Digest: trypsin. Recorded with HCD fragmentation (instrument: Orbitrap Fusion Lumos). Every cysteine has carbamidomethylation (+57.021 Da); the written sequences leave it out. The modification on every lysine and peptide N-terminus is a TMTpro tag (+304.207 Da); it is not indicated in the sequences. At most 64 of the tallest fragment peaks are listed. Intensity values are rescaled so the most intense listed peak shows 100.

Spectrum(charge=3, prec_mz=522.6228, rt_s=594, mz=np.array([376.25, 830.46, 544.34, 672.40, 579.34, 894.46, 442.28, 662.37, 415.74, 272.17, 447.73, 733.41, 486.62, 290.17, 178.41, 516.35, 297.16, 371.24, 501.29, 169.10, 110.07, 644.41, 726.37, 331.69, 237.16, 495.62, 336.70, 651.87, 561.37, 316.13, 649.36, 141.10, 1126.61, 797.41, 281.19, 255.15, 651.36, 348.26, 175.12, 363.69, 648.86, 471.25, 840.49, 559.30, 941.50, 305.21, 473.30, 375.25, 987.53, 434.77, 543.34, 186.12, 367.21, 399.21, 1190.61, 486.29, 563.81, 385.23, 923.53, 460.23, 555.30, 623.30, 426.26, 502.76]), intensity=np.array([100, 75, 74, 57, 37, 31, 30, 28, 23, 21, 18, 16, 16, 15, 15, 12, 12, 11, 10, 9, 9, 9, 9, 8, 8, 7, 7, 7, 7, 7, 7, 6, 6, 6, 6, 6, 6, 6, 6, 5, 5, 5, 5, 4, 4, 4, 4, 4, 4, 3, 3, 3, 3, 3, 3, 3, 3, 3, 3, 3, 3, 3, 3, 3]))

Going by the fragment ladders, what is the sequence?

The neutral mass calculated from the precursor m/z 522.6228 and charge 3+ is 1564.847 Da.

The y series is read from the C-terminus and starts from water plus a proton (19.018):
y1 175.12: +156.10 = R
y2 272.17: +97.05 = P
y3 371.24: +99.07 = V
y4 442.28: +71.04 = A
y5 579.34: +137.06 = H
y6 726.37: +147.03 = M(+15.99)
y7 797.41: +71.04 = A
y8 894.46: +97.05 = P
y 1190.61: +296.15 = a stretch of undetermined residues
What remains between the final y ion and the whole peptide (MH+)? 375.24 = A with the terminal +304.21

b ladder as read from the N-terminus, with a proton (1.007) as the base:
b1 376.25: +375.24 = A with the terminal +304.21
b2 473.30: +97.05 = P
b3 544.34: +71.04 = A
b4 672.40: +128.06 = Q
b6 840.49: +168.09 = a gap consistent with A + P
b7 987.53: +147.04 = M(+15.99)

Assigned peptide APAQPAM(ox)HAVPR, theoretical mass 1564.847 Da.

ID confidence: 0.99
Ion assignments: 175.12 -> y1, 272.17 -> y2, 371.24 -> y3, 186.12 -> y3++, 442.28 -> y4, 579.34 -> y5, 290.17 -> y5++, 726.37 -> y6, 363.69 -> y6++, 797.41 -> y7, 399.21 -> y7++, 894.46 -> y8, 447.73 -> y8++, 1190.61 -> y11, 376.25 -> b1, 473.30 -> b2, 544.34 -> b3, 672.40 -> b4, 840.49 -> b6, 987.53 -> b7, 255.15 -> y2-NH3, 662.37 -> y6-CH4SO, 331.69 -> y6-CH4SO++, 733.41 -> y7-CH4SO, 367.21 -> y7-CH4SO++, 830.46 -> y8-CH4SO, 415.74 -> y8-CH4SO++, 1126.61 -> y11-CH4SO, 923.53 -> b7-CH4SO, 348.26 -> a1, 516.35 -> a3, 644.41 -> a4, 501.29 -> precursor-CH4SO+++, 141.10 -> int. PA-CO, 169.10 -> int. PA, 297.16 -> int. PAQ, 316.13 -> int. PAM(ox), 623.30 -> int. PAM(ox)HAV, 110.07 -> imm. H, 305.21 -> intact tag